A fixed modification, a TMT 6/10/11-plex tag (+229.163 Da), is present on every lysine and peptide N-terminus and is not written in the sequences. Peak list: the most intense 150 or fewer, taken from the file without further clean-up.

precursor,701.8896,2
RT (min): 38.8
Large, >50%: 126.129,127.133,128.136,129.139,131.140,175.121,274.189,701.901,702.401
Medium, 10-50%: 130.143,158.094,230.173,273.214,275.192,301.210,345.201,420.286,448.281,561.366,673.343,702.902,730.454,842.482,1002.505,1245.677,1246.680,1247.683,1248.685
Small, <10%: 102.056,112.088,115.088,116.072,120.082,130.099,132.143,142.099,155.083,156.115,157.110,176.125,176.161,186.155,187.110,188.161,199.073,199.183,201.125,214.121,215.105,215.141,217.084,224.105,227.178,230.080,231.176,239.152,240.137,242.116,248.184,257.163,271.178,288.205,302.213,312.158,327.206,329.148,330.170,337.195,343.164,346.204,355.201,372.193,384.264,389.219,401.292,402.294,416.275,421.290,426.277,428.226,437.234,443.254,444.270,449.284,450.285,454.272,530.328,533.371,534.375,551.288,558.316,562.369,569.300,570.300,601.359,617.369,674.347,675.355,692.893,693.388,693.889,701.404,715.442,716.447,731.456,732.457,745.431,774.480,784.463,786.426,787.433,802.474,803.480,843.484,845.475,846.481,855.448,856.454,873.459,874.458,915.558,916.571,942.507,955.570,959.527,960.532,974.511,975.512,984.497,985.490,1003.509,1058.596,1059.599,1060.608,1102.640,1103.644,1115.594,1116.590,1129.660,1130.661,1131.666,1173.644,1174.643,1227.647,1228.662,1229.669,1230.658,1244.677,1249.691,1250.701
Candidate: DVNDLSELLR
How sure: good, 90%
Modified residues: only the fixed ones
Formula: C57[13C]4H104N15[15N]O21
Precursor error: -1.4 ppm
Bonds covered: 9 of 9
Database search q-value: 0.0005
Neutral mass: 1401.765 Da
Order not fixed by the main ion series: none
Fragment annotation: {"102.06": "immonium E", "112.09": "immonium R-NH3", "126.13": "reporter ion", "127.13": "reporter ion", "128.14": "reporter ion", "129.14": "reporter ion", "130.14": "reporter ion", "131.14": "reporter ion", "132.14": "reporter ion 13C", "157.11": "y1-H2O", "158.09": "y1-NH3", "175.12": "y1", "176.13": "y1 13C", "230.17": "tag ion", "231.18": "tag ion 13C", "271.18": "y2-NH3", "288.21": "y2", "312.16": "internal LSE-H2O", "329.15": "internal VND", "330.17": "internal LSE", "343.16": "internal NDL", "345.20": "b1", "346.20": "b1 13C", "384.26": "y3-NH3", "401.29": "y3", "402.29": "y3 13C", "416.28": "a2", "443.25": "internal LSEL", "444.27": "b2", "558.32": "b3", "617.37": "y5", "673.34": "b4", "674.35": "b4 13C", "675.36": "b4 13C2", "692.89": "precursor-H2O++", "693.39": "precursor-NH3++", "693.89": "precursor-NH3++ 13C", "701.90": "precursor++", "702.40": "precursor++ 13C", "702.90": "precursor++ 13C2", "730.45": "y6", "731.46": "y6 13C", "732.46": "y6 13C2", "786.43": "b5", "787.43": "b5 13C", "845.48": "y7", "846.48": "y7 13C", "855.45": "b6-H2O", "856.45": "b6-H2O 13C", "873.46": "b6", "874.46": "b6 13C", "942.51": "y8-NH3", "959.53": "y8", "960.53": "y8 13C", "974.51": "a7", "975.51": "a7 13C", "984.50": "b7-H2O", "1002.51": "b7", "1003.51": "b7 13C", "1058.60": "y9", "1059.60": "y9 13C", "1060.61": "y9 13C2", "1115.59": "b8", "1116.59": "b8 13C"}

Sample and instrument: The protease used was trypsin. Precursor fragmentation: HCD.